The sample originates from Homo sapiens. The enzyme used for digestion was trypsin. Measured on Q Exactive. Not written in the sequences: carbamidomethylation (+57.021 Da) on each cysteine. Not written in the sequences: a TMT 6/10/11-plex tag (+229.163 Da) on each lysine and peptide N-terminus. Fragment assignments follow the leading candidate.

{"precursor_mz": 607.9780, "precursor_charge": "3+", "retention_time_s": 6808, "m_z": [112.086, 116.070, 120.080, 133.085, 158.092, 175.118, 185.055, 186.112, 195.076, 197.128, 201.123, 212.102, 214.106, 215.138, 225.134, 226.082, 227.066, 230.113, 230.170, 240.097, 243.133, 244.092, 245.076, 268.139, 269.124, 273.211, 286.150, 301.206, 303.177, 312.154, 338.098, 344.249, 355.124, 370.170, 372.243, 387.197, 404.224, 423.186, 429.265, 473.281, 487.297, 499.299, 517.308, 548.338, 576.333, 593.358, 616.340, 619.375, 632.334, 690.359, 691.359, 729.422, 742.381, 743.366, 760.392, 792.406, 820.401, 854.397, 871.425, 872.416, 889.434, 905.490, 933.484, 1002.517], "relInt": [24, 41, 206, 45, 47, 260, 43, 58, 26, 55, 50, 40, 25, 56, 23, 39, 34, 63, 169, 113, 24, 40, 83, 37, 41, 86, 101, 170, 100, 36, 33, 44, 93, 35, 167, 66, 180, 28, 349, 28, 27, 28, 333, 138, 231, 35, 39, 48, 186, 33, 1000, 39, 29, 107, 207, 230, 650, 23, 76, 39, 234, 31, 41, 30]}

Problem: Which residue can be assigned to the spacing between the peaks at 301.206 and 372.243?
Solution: The residue matching the gap of 71.037 is alanine (A), residue mass 71.037.

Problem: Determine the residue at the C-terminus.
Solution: R (arginine).

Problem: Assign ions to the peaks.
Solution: y1 +R = 175.118; y2 +Q = 303.177; y3 +T = 404.224; y4 +L = 517.308; y5 +D = 632.334; y6 +Q = 760.392; y7 +E = 889.434; y8 +I = 1002.517; b1 +A = 301.206; b2 +A = 372.243; b3 +G = 429.265; b4 +F = 576.333; b5 +D = 691.359; b6 +E = 820.401; b7 +I = 933.484; y1-NH3 = 158.092; y2-NH3 = 286.150; y3-NH3 = 387.197; y4-H2O = 499.299; y6-H2O = 742.381; y6-NH3 = 743.366; y7-H2O = 871.425; y7-NH3 = 872.416; a1 = 273.211; a2 = 344.249; a4 = 548.338; a6 = 792.406; a7 = 905.490; internal-LT-H2O = 197.128; internal-TQ-H2O = 212.102; internal-LT = 215.138; internal-DE-H2O = 227.066; internal-TQ = 230.113; internal-EI = 243.133; internal-QD = 244.092; internal-DE = 245.076; immonium R-NH3 = 112.086; immonium F = 120.080; tag ion = 230.170

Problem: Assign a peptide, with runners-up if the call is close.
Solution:
* AAGFDEIEQDLTQR 0.99